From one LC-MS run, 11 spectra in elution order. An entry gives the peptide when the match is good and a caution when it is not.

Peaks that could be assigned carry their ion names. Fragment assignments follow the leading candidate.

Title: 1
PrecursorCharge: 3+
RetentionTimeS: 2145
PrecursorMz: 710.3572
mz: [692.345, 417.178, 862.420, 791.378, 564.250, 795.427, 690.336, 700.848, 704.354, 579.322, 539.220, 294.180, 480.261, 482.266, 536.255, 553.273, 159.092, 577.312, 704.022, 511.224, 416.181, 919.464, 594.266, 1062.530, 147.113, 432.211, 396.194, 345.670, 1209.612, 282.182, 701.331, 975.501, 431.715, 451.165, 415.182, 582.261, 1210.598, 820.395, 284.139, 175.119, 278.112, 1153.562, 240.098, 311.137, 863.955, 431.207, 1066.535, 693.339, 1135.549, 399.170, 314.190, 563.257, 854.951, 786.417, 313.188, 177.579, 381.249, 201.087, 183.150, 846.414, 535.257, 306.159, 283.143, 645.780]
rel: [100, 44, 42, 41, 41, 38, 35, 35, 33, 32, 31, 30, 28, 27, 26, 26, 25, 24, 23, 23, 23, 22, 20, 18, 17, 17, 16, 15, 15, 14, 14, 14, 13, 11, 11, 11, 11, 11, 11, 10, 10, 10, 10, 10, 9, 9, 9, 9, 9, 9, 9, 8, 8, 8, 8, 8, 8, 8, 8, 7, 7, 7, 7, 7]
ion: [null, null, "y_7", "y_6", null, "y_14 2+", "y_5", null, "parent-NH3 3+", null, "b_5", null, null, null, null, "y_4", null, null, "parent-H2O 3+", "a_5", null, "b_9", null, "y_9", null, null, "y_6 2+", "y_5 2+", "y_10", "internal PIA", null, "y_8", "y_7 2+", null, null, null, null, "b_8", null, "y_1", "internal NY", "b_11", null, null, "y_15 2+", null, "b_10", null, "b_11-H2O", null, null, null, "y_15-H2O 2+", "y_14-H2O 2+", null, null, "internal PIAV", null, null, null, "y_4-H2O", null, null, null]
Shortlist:
1. GSEQHPIAVFSLATHTNYR isolated at M+1, high
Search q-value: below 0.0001
Order not fixed by the main ion series: G1-Q4, P6-A8, T16-Y18

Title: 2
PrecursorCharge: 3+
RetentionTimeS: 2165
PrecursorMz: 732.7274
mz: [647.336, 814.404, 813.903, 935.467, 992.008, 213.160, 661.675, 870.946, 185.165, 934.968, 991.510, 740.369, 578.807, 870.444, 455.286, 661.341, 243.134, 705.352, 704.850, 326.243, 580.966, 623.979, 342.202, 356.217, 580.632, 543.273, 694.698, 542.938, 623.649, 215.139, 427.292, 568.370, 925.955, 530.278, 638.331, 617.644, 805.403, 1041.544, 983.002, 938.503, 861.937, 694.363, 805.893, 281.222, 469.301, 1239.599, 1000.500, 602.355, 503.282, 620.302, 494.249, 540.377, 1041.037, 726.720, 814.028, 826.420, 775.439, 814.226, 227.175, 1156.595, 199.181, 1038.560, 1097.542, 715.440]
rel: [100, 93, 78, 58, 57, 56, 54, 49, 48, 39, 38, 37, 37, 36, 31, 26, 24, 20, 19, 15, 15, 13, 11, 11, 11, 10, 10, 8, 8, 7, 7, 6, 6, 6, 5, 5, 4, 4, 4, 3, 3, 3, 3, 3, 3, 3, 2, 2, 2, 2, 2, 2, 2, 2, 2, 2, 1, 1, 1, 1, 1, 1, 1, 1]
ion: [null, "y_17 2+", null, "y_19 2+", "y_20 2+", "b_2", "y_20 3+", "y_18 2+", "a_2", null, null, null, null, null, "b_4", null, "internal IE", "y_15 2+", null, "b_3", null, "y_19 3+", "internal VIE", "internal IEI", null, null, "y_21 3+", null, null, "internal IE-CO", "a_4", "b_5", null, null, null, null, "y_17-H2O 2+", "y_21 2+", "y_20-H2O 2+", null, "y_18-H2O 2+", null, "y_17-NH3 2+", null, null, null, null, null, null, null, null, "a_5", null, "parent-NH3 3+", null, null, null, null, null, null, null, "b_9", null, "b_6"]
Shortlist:
1. LVIEIFADHPGQSGGAAEKGAK isolated at M+1, fairly high
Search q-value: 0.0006
Order not fixed by the main ion series: D8-H9, P10-K22

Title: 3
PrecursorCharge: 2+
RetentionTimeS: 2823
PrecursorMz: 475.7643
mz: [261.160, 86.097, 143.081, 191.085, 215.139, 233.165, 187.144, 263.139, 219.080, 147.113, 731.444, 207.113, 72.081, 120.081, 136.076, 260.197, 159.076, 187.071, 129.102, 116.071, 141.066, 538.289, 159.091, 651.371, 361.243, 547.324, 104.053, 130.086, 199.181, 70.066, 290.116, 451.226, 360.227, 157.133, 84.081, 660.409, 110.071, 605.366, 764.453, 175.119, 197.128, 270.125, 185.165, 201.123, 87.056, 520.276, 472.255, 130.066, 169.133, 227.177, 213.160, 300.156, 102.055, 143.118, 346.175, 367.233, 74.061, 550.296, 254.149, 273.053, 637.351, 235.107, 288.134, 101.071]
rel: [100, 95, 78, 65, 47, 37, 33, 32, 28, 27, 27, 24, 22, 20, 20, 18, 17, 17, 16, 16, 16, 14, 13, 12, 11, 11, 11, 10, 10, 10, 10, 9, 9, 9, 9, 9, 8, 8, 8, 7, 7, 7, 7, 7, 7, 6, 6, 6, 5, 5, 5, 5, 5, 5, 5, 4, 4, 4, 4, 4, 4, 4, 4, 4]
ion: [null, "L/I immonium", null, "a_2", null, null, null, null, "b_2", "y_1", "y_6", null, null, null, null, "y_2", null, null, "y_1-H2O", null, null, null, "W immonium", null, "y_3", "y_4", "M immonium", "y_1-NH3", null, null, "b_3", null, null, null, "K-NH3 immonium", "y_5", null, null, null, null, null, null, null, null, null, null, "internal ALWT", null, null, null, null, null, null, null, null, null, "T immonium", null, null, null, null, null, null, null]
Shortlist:
1. SMALWTLK isolated at M+1, high
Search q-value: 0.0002
Order not fixed by the main ion series: S1-M2

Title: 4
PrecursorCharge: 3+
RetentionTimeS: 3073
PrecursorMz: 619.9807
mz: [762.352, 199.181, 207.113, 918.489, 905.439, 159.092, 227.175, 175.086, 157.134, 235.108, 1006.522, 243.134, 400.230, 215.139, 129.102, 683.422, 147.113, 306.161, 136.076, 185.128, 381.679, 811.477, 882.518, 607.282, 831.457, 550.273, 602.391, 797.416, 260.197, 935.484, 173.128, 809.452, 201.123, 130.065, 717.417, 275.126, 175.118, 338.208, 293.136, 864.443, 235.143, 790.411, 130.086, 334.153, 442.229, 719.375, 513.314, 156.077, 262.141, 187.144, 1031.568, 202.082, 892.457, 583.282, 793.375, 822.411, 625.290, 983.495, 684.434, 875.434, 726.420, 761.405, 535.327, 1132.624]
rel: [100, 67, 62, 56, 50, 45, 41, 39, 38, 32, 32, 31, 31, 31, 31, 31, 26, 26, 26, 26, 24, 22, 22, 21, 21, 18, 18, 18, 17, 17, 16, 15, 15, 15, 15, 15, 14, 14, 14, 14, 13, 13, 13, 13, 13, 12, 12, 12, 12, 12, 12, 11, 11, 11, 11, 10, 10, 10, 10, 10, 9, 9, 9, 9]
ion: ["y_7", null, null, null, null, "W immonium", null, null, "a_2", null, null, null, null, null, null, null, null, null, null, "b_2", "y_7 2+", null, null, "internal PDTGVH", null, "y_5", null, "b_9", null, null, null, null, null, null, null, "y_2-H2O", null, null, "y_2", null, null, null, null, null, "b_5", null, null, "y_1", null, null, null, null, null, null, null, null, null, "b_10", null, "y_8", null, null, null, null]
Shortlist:
1. ALEGALGGQWIPDTGVHH, fairly high
Precursor error: +1.8 ppm
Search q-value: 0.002
Order not fixed by the main ion series: A1-L2, E3-A5, L6-Q9, P12-D13, T14-V16

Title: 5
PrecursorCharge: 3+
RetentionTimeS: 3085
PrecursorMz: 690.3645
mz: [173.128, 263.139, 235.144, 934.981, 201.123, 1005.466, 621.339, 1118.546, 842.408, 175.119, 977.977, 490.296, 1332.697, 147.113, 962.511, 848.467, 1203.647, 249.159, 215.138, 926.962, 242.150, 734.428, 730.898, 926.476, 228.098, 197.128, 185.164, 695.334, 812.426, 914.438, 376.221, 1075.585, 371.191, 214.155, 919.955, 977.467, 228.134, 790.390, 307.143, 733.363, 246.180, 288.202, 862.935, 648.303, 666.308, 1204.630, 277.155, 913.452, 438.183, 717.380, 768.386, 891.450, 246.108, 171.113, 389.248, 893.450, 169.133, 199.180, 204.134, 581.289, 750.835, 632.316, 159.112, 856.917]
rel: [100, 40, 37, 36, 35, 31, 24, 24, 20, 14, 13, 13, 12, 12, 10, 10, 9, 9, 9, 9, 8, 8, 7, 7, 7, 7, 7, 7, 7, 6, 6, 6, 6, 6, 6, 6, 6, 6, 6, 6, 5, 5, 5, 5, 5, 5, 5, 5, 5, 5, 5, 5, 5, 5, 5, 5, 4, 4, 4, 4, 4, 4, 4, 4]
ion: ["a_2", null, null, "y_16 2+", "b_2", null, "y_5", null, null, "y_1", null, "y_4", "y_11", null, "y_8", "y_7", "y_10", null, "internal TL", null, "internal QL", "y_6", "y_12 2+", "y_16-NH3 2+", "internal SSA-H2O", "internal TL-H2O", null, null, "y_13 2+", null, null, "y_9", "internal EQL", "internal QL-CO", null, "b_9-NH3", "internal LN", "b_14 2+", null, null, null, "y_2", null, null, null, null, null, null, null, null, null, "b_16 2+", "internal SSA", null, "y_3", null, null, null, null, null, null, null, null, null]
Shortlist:
1. TVSSAYKEQLNNLMTTLR, high
Precursor error: +4.5 ppm
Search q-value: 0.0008
Order not fixed by the main ion series: T1-V2, S3-A5

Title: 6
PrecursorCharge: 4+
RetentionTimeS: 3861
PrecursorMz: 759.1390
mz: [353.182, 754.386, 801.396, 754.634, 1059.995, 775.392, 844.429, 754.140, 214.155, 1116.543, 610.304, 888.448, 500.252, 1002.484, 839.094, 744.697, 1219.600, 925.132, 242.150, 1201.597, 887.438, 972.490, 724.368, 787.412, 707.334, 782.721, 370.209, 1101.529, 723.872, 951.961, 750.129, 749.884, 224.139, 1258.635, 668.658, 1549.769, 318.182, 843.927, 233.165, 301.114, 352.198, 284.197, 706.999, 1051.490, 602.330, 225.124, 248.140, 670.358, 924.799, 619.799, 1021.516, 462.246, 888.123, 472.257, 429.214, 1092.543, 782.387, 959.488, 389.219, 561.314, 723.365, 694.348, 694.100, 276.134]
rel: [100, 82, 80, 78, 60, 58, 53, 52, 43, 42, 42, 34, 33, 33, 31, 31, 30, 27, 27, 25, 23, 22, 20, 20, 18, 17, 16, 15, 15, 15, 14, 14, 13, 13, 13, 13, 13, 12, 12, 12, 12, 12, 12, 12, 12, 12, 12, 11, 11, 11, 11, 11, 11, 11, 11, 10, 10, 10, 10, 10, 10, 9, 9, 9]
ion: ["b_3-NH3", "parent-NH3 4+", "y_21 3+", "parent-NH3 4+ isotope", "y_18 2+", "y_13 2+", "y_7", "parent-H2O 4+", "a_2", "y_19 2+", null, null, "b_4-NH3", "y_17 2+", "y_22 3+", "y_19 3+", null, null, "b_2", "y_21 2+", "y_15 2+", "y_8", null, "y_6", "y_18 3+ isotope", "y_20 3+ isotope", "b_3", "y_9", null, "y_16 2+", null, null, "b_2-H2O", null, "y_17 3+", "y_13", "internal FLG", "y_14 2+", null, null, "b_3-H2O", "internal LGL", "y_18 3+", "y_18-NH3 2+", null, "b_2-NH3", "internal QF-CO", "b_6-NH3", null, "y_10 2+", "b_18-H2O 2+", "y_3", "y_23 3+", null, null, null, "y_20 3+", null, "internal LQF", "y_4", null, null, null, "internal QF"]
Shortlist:
1. QLQFLGLLDTESHPTLHEQGPEVTWR isolated at M+2, high
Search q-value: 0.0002
Order not fixed by the main ion series: Q1-L2, P14-L16, P21-E22, T24-R26

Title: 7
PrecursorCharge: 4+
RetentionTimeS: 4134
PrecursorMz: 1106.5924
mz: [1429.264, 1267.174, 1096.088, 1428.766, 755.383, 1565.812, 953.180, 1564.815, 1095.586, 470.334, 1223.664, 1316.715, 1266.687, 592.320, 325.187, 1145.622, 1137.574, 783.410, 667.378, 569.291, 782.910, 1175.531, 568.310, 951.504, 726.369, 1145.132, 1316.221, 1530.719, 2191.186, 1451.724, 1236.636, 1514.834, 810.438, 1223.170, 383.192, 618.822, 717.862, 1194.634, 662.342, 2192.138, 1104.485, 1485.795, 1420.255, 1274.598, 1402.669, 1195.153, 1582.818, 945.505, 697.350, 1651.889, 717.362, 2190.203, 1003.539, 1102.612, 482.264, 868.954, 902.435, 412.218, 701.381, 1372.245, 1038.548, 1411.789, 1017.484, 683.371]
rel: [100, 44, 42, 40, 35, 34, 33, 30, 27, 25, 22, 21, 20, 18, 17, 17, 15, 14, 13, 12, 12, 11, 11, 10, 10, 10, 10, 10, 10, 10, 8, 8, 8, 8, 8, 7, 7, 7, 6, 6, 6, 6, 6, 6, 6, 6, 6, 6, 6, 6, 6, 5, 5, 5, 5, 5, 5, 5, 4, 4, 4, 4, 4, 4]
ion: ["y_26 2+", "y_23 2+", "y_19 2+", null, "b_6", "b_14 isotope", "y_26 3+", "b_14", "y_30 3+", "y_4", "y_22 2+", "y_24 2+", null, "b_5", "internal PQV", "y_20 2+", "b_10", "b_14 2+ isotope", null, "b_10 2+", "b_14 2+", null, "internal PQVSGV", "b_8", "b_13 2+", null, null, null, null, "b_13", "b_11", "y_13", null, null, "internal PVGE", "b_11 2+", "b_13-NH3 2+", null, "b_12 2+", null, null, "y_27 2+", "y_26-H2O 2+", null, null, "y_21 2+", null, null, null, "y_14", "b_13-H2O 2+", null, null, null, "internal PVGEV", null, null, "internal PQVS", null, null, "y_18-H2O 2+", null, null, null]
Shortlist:
1. LHQNVYPVGEVSQLPQVSGVVPVEN(deam)VHGLNQYQNNLPILK isolated at M+2, medium
2. LHQNVYPVGEVSQLPQVSGVVPVENVHGLNQYQNNLPILK isolated at M+3, very low

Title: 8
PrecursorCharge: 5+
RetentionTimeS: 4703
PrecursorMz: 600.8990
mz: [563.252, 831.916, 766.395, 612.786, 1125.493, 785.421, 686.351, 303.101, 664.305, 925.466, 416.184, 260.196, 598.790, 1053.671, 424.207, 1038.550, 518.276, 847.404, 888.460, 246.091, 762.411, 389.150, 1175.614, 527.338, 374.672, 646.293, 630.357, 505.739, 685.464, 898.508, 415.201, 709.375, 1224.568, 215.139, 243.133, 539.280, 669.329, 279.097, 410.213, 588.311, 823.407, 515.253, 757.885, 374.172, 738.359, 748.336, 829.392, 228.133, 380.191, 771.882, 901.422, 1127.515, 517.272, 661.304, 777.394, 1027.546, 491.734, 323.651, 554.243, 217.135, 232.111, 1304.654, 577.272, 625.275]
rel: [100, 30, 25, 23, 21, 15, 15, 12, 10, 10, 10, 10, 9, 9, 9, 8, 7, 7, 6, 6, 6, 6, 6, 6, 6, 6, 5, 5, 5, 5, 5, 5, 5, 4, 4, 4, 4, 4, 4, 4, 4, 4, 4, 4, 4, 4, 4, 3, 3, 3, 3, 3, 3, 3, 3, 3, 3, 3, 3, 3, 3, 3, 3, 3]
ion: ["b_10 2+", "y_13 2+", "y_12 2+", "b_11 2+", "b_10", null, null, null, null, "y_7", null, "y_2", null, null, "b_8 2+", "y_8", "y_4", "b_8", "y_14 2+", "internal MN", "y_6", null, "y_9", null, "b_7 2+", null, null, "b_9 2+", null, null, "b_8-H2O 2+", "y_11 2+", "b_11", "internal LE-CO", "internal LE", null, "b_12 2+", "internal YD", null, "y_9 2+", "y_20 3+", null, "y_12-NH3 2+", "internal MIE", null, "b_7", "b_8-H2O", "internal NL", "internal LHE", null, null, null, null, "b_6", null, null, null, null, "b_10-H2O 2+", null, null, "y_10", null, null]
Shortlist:
1. SGHLHESVYDVLMNLEHLYMIEELK isolated at M+1, high
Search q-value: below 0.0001
Order not fixed by the main ion series: S1-H5, M20-I21, L24-K25

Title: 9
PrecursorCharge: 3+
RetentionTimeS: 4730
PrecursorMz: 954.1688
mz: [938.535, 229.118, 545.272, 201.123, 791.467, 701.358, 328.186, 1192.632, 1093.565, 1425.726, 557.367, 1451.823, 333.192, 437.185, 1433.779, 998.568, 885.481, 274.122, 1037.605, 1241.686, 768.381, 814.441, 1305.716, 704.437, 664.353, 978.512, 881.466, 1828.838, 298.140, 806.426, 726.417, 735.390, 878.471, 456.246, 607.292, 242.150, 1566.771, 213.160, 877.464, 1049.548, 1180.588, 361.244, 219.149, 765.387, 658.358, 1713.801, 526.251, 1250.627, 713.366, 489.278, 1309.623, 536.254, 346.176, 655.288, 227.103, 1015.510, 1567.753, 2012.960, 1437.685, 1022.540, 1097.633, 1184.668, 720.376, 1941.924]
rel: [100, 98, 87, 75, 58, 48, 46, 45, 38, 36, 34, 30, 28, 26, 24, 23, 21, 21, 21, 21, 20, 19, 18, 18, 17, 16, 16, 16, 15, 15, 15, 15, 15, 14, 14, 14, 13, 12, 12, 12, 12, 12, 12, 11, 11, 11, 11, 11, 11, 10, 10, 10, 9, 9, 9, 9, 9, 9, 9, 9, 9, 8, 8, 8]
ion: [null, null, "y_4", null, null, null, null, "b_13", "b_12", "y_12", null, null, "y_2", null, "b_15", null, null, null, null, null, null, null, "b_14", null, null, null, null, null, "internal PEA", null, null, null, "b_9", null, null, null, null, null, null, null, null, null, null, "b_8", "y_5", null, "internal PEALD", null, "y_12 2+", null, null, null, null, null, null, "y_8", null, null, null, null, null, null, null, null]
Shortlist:
1. ASEIGGHILSGAVIQPEALDELIPDWK isolated at M+2, fairly high
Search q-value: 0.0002
Order not fixed by the main ion series: A1-I8, S10-A12, P16-L19, D20-L22, P24-D25, W26-K27

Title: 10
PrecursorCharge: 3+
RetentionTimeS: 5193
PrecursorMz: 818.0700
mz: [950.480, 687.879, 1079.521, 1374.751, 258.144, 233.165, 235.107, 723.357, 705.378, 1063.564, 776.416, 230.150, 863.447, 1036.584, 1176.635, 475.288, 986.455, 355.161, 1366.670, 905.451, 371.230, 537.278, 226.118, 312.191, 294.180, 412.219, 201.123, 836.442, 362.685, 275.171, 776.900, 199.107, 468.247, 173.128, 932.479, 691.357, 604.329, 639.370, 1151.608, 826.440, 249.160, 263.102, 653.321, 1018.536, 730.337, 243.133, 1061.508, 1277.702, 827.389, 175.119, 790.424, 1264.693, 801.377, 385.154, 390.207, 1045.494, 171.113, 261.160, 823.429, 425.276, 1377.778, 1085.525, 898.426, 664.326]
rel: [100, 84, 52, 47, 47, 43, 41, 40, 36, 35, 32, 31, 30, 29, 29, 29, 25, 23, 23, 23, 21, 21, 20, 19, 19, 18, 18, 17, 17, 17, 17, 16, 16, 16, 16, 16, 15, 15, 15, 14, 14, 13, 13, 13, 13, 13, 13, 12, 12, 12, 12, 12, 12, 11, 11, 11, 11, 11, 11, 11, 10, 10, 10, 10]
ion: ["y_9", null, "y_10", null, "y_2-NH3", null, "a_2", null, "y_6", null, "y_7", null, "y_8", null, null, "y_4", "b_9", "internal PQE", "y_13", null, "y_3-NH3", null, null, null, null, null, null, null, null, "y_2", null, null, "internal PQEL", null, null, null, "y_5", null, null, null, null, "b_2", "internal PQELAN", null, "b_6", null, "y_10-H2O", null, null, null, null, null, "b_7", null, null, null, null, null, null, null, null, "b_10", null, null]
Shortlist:
1. DFPQELANAVSSLESSATESIQK isolated at M+1, high
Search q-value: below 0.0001
Order not fixed by the main ion series: D1-F2, P3-L6, N8-A9, S11-L13, S20-I21, Q22-K23

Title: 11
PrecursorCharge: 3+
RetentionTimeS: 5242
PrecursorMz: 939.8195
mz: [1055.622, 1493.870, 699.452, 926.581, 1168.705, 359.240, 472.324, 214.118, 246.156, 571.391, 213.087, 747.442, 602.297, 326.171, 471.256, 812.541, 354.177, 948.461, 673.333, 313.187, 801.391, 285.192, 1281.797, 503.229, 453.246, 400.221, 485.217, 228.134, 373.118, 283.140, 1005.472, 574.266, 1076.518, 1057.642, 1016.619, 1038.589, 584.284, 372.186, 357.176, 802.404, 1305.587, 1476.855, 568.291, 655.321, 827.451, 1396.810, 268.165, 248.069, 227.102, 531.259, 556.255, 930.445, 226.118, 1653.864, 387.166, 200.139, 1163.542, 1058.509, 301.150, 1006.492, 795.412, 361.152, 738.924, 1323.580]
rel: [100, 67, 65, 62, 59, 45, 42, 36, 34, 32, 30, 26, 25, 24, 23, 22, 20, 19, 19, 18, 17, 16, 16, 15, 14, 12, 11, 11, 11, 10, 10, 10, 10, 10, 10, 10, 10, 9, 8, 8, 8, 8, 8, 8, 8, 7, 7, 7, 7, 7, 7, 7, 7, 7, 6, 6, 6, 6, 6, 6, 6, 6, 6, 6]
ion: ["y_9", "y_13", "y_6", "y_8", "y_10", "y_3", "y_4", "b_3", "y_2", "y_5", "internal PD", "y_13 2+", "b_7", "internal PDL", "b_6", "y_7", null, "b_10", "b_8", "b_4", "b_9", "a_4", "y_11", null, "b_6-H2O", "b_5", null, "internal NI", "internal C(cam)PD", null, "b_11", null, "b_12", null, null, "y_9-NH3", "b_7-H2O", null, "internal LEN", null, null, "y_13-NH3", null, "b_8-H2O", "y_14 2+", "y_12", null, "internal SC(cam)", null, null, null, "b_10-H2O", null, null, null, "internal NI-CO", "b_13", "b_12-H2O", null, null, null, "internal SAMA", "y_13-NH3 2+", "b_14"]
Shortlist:
1. AAAVSAMAQFGASC(cam)PDLLENIQVLLAR isolated at M+1, high
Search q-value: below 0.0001
Order not fixed by the main ion series: A26-R27

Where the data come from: Species sampled: Psylliodes chrysocephalus. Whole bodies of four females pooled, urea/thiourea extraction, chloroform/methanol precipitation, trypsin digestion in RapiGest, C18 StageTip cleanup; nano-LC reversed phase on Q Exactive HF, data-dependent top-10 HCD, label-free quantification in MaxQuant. Sample conditions: material: whole body, adult females (pool of 4). The digesting enzyme was trypsin. The data were collected using HCD fragmentation.